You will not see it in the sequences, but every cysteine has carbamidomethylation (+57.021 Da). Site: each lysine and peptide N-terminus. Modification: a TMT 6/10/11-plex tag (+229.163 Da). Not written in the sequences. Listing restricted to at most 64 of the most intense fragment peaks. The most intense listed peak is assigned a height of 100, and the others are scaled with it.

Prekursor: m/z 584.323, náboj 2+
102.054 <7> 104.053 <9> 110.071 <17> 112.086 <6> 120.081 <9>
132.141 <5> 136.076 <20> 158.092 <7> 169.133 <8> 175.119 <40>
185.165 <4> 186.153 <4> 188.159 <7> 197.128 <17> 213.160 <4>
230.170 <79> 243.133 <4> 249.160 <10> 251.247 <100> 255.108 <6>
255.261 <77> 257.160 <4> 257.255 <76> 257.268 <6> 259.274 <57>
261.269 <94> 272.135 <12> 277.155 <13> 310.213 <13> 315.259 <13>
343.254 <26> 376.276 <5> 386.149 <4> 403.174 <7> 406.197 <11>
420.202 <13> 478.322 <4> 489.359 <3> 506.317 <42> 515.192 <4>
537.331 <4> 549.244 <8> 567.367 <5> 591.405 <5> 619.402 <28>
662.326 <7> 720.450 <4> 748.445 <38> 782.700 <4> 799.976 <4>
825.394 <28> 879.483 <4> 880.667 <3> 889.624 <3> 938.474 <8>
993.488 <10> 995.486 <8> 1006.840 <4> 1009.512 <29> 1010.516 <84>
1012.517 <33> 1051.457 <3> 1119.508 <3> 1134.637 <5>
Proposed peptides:
1) LYIEMNR - very strong, 99%
Modified residues: only the fixed ones
Chemical formula: C49[13C]4H87N12[15N]O14S
Bond coverage: 6 of 6
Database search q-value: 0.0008
From protein: UBX domain-containing protein 1 (MGAL_10B079089, A0A8B6HQZ9)
Residues: 291-297
Species: Mytilus galloprovincialis
Precursor neutral mass: 1166.631 Da
Residues the ladder does not order: none
What each peak is:
* 175.119 = y1
* 420.202 = y3
* 549.244 = y4
* 662.326 = y5
* 825.394 = y6
* 343.254 = b1
* 506.317 = b2
* 619.402 = b3
* 748.445 = b4
* 879.483 = b5
* 158.092 = y1-NH3
* 272.135 = y2-NH3
* 403.174 = y3-NH3
* 315.259 = a1
* 478.322 = a2
* 591.405 = a3
* 720.450 = a4
* 406.197 = YIE internal
* 102.054 = Imm-E
* 104.053 = Imm-M
* 112.086 = Imm-R-NH3
* 136.076 = Imm-Y
* 230.170 = cleaved tag

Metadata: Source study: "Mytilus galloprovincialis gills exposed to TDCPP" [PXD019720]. The sample under study is from Mytilus galloprovincialis. The sample: run type: fraction series; material: gills; mixed conditions: control, solvent control (acetone) and TDCPP 10 µg/L at 7 and 28 days; extract: high pH reversed-phase peptide fraction; fraction: fraction 5. Digested with trypsin. These spectra were measured on LTQ Orbitrap Elite.